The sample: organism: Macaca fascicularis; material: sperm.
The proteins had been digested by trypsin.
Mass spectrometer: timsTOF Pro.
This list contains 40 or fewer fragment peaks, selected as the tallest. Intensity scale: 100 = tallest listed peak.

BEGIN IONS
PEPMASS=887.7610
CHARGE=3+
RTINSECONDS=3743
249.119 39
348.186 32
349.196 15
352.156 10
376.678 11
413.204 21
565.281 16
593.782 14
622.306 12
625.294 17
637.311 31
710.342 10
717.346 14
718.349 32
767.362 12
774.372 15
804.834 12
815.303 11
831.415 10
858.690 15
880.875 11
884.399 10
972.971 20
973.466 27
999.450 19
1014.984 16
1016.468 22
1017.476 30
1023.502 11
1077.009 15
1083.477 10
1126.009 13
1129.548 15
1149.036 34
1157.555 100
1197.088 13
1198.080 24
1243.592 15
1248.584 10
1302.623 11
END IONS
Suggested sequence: TFVPGSQPGEFTLGNIQNHPGLTSY (0.90)
Chemical formula: C120H177N31O38
Explained intensity: 62%
Order taken from the database: T1-F2, P4-Q7, P8-E10, F11-T12, L13-G14, Q17-N18, P20-T23, S24-Y25
Peak labels: 249.119 = b2, 348.186 = b3, 352.156 = y3-H2O, 565.281 = y10++, 622.306 = y11++, 637.311 = y6, 717.346 = b7, 774.372 = y7, 831.415 = y15++, 972.971 = y18++, 973.466 = y18++ M+1, 999.450 = y9-NH3, 1016.468 = y9, 1129.548 = y10, 1149.036 = y22-NH3++, 1157.555 = y22++, 1197.088 = b23++, 1198.080 = y23-H2O++, 1243.592 = y11, 1248.584 = b12